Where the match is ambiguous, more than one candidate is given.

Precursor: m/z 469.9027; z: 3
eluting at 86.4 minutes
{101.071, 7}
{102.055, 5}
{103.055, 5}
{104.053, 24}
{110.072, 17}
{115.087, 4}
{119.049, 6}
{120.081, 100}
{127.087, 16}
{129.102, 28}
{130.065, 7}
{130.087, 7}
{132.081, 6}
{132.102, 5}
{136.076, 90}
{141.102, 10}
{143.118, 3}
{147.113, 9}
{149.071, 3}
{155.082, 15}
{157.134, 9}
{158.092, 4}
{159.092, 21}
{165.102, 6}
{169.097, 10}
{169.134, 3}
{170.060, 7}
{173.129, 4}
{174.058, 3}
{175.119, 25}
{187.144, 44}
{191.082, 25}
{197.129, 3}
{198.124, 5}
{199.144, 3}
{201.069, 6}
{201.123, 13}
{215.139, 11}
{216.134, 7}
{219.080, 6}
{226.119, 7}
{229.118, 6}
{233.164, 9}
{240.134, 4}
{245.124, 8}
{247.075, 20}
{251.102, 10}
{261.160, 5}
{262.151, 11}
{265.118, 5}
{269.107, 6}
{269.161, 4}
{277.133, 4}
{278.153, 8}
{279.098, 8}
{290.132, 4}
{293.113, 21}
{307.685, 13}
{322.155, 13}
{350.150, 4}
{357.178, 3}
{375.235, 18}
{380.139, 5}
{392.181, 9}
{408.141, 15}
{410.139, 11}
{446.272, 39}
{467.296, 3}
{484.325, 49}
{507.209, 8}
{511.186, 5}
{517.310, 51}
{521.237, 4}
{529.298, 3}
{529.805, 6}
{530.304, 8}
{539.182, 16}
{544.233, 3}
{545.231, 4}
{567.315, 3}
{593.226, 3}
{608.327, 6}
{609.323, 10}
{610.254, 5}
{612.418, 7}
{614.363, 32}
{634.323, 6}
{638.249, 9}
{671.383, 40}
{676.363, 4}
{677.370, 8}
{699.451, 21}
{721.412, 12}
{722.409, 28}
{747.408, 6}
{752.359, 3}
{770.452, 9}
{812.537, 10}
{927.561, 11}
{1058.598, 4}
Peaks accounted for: 102.055 imm E; 104.053 imm M; 136.076 imm Y; 158.092 y1-NH3+; 175.119 y1+; 219.080 a2+; 226.119 internal GPA; 240.134 internal PAA; 245.124 y2-NH3+; 247.075 b2+; 262.151 y2+; 307.685 y6++; 375.235 y3+; 392.181 internal YEV; 408.141 internal DYE; 410.139 b3+; 446.272 y4+; 507.209 internal DYEV; 511.186 a4+; 517.310 y5+; 539.182 b4+; 610.254 a5+; 614.363 y6+; 638.249 b5+; 671.383 y7+; 770.452 y8+
Best hit: MDYEVVGPAALSR (0.99)
Mods: none
Formula: C61H98N16O20S
Share of listed intensity explained: 39%
Backbone bonds with an ion: 11 of 12
Organism: Dicentrarchus labrax
Order not shown by the fragments: M1-D2

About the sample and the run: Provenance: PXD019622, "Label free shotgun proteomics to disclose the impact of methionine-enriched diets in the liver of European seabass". Derived from Dicentrarchus labrax. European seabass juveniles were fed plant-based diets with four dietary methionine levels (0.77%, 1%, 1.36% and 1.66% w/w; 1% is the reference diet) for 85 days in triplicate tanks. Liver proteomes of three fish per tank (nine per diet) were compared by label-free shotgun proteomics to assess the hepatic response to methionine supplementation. Proteins were cut into peptides with trypsin. Spectra were acquired on Q Exactive.